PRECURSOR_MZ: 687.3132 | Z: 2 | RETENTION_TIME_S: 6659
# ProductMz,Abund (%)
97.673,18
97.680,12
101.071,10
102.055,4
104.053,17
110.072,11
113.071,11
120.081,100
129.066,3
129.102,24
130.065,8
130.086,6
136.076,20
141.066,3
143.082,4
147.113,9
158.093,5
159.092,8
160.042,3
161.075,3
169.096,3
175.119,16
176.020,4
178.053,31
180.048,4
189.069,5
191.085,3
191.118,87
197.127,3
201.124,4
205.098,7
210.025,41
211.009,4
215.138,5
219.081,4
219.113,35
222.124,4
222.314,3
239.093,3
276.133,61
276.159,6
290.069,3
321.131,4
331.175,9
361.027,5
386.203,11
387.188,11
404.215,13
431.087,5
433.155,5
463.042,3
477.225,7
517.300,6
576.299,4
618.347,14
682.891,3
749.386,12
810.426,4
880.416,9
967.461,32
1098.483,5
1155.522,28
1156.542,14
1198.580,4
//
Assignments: 147.113 is y1+ +K | 276.159 is y2+ +E | 404.215 is y3+ +Q | 517.300 is y4+ +I | 618.347 is y5+ +T | 749.386 is y6+ +M | 967.461 is y8+ +SM | 1155.522 is y10+ +GM | 219.113 is b2+ +AF | 276.133 is b3+ +G | 1098.483 is b10+ | 129.102 is y1-H2O+ | 130.086 is y1-NH3+ | 386.203 is y3-H2O+ | 387.188 is y3-NH3+ | 191.118 is a2+ | 161.075 is int. GM-CO | 189.069 is int. GM | 191.085 is int. MS-CO | 197.127 is int. TI-H2O | 205.098 is int. FG | 215.138 is int. TI | 219.081 is int. MS | 101.071 is Imm-Q | 102.055 is Imm-E | 104.053 is Imm-M | 120.081 is Imm-F
Peptide candidates: {"AFGMSMMTIQEK": "highly likely"}
Precursor mass error: -5.1 ppm; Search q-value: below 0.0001; From protein: Uncharacterized protein (LtaPh_2005600, A0A640KEI6); Residues: 188-199; Precursor neutral mass: 1372.612 Da

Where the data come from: Organisms in this study: Leishmania tarentolae and Trypanosoma cruzi cruzi. Cryo-EM study of mitoribosomes purified from the kinetoplastid parasites Leishmania tarentolae and Trypanosoma cruzi. Proteomics of the purified mitoribosome samples identifies their protein composition. The two species are analysed separately, without a treatment comparison. The enzyme used for digestion was trypsin. Mass spectrometer: Q Exactive. Fragmentation method: HCD.